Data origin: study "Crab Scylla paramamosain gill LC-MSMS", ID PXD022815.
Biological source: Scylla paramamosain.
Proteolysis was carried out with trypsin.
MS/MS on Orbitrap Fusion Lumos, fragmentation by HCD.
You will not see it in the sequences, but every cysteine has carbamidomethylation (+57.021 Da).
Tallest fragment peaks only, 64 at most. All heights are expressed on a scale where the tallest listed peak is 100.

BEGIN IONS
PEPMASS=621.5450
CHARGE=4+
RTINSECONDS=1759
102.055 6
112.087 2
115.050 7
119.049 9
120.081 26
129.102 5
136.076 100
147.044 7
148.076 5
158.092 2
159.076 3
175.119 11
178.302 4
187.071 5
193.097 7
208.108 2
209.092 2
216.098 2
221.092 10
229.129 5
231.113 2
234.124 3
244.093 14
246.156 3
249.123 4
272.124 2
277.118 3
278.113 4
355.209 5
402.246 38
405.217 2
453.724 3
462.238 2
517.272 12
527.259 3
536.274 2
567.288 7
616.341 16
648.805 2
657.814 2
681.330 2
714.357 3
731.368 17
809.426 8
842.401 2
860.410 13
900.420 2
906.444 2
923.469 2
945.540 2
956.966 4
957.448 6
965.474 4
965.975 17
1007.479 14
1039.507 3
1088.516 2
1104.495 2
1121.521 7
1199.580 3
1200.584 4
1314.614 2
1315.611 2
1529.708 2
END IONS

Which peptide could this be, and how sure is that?
YGGEFPTRPDNKNFEDVDGVAR (99%)

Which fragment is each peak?
- 102.06: Imm-E
- 112.09: Imm-R-NH3
- 115.05: GG internal
- 120.08: Imm-F
- 136.08: Imm-Y
- 158.09: y_1-NH3
- 159.08: GE-CO internal
- 175.12: y_1
- 187.07: GE internal
- 193.10: a_2
- 221.09: b_2
- 229.13: y_2-NH3
- 244.09: GGE internal
- 246.16: y_2
- 249.12: EF-CO internal
- 272.12: VDG internal
- 277.12: EF internal
- 278.11: b_3
- 355.21: PTR internal
- 402.25: y_4
- 517.27: y_5
- 567.29: PTRPD internal
- 616.34: y_6
- 681.33: PTRPDN internal
- 731.37: y_7
- 842.40: y_8-H2O
- 860.41: y_8
- 956.97: y_17-NH3++
- 965.47: y_17++
- 1007.48: y_9
- 1104.50: y_10-NH3
- 1121.52: y_10

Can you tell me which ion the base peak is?
m/z 136.076 is due to Imm-Y, that is, the immonium ion of tyrosine.